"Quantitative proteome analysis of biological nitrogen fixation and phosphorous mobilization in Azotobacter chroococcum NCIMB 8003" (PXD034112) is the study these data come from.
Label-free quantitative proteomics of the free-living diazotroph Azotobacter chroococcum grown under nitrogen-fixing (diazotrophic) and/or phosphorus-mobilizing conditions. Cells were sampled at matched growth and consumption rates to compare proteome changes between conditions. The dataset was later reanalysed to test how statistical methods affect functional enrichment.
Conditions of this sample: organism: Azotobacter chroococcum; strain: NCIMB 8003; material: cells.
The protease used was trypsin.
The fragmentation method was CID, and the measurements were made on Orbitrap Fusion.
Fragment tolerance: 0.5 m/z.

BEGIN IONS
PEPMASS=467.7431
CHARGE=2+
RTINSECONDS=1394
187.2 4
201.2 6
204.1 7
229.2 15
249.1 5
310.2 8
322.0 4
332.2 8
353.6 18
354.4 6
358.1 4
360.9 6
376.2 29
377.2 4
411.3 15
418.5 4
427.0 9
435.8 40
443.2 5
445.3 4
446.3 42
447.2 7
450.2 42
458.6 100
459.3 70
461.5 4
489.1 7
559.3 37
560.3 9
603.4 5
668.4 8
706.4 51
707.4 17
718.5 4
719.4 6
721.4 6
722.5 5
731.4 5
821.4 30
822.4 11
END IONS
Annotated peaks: a2 = 201.2; y2 = 204.1; b2 = 229.2; y3 = 332.2; y6²⁺ = 353.6; b3-H2O = 358.1; b3 = 376.2; b3 13C = 377.2; y7²⁺ = 411.3; y4 = 446.3; y4 13C = 447.2; parent-H2O²⁺ = 458.6; b4 = 489.1; y5 = 559.3; y5 13C = 560.3; b5 = 603.4; y6 = 706.4; y6 13C = 707.4; b6 = 731.4; y7 = 821.4; y7 13C = 822.4
Top candidate: IDM[Oxidation]INQGK
ID confidence: almost certain
Modifications: oxidation on M3; Molecular formula: C38H67N11O14S; Intensity explained: 64%; Backbone bonds with an ion: 6 of 7; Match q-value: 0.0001; Residues the ladder does not order: G7-K8